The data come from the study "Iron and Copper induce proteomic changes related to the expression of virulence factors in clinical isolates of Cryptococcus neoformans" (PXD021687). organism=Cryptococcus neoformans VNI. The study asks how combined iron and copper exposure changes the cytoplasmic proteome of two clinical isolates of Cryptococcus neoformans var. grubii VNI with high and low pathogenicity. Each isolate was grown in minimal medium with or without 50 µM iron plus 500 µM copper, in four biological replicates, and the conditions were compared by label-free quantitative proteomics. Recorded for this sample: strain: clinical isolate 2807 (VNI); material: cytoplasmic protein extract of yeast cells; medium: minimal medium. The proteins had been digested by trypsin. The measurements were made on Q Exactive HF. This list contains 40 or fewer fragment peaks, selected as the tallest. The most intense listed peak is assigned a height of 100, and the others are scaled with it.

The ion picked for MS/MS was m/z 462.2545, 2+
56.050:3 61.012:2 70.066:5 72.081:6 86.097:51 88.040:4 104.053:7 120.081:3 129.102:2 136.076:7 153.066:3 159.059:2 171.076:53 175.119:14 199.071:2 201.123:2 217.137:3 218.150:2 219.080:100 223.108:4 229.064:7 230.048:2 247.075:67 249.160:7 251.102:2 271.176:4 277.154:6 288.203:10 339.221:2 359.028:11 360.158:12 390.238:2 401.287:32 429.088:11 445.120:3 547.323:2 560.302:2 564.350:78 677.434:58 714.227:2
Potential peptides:
1. DMLYLLR	high, 99%
Protein: Trehalose synthase (CNAG_03113, J9VPC4); Location: 92-98; Species: Cryptococcus neoformans; Observed mass: 922.494 Da
Annotated peaks: 86.097 is imm(L/I) | 88.040 is a1 | 104.053 is imm(M) | 136.076 is imm(Y) | 175.119 is y1 | 219.080 is a2 | 229.064 is b2-H2O | 247.075 is b2 | 249.160 is int LY-CO | 271.176 is y2-NH3 | 277.154 is int LY | 288.203 is y2 | 339.221 is y5(2+) | 360.158 is b3 | 390.238 is int LYL | 401.287 is y3 | 547.323 is y4-NH3 | 564.350 is y4 | 677.434 is y5